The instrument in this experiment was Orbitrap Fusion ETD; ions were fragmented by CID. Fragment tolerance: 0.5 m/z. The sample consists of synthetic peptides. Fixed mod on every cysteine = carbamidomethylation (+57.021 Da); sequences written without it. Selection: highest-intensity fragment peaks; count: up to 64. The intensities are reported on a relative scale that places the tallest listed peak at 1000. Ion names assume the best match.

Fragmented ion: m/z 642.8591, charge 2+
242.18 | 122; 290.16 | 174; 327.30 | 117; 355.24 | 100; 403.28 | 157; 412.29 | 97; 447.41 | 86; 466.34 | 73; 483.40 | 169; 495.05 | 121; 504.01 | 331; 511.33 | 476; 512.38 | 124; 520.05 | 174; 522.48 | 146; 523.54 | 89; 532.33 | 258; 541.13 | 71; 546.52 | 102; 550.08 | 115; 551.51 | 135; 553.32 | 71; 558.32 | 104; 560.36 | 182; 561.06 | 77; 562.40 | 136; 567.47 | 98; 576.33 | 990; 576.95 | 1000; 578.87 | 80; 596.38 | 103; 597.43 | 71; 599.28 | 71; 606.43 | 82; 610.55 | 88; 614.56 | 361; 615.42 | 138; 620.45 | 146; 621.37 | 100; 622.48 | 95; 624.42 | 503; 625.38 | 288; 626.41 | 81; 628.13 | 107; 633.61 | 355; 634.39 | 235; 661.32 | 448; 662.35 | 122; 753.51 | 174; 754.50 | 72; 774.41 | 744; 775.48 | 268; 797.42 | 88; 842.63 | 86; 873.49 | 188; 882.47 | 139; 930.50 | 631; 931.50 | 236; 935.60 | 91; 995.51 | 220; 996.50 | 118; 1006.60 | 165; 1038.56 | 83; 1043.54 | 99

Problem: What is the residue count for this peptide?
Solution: Peptide length = 12 residues.

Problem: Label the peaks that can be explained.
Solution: 290.16 = y2; 403.28 = y3; 532.33 = y4; 661.32 = y5; 774.41 = y6; 873.49 = y7; 930.50 = y8; 1043.54 = y9; 522.48 = y9++; 578.87 = y10++; 242.18 = b3; 355.24 = b4; 412.29 = b5; 511.33 = b6; 624.42 = b7; 753.51 = b8; 882.47 = b9; 995.51 = b10; 576.33 = b11++; 606.43 = b7-H2O; 327.30 = a4; 596.38 = a7; 633.61 = prec-H2O++; 512.38 = b6 isotope; 662.35 = y5 isotope; 754.50 = b8 isotope; 775.48 = y6 isotope; 931.50 = y8 isotope; 996.50 = b10 isotope

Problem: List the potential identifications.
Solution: {"AGLLGVLEELRD": "90%"}

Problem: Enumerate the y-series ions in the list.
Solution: y2, y3, y4, y5, y6, y7, y8, y9 and y10.

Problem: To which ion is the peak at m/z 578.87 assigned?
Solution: At m/z 578.87 the ion is y10++, which denotes the last 10 residues (LLGVLEELRD), charge 2+.